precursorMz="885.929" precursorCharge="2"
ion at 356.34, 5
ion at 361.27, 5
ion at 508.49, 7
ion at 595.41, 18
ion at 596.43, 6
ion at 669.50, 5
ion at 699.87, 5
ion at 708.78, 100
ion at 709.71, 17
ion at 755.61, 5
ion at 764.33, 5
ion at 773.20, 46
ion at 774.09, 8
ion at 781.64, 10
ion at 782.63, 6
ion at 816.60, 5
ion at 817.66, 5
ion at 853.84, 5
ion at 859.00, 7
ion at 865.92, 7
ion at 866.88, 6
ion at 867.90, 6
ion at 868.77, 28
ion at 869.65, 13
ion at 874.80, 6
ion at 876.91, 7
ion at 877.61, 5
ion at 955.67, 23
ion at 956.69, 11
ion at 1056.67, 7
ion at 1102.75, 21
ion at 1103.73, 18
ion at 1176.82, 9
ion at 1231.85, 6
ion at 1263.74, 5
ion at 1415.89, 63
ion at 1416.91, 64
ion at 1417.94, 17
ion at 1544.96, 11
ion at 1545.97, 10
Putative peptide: LIEPSEFSSWSFWR
Estimated confidence: 99%
Modifications: none
Share of listed intensity explained: 80%
Protein match: Uncharacterized protein (SELMODRAFT_183182, D8S9G4)
Residues: 38-51
Species: Selaginella moellendorffii
Measured neutral mass: 1769.843 Da
Residues whose order the peaks leave open: P4-S5, F12-R14
Annotated peaks: b3 356.34; y3 508.49; y4 595.41; y4 13C 596.43; b6 669.50; y11++ 708.78; y12++ 773.20; y5 781.64; y5 13C 782.63; b7 816.60; y6 868.77; y6 13C 869.65; y7 955.67; y7 13C 956.69; y8 1102.75; y8 13C 1103.73; b10 1176.82; y9 1231.85; b11 1263.74; y11 1415.89; y11 13C 1416.91; y12 1544.96; y12 13C 1545.97

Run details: This sample is of Selaginella moellendorffii origin. Conditions of this sample: run type: fraction series; material: green tissue; extract: native protein extract, size exclusion chromatography; fraction: SEC fraction 12. Proteins were digested with trypsin. Which instrument? Orbitrap Fusion Lumos. Fragments were measured at unit resolution, so match them within 0.5 m/z.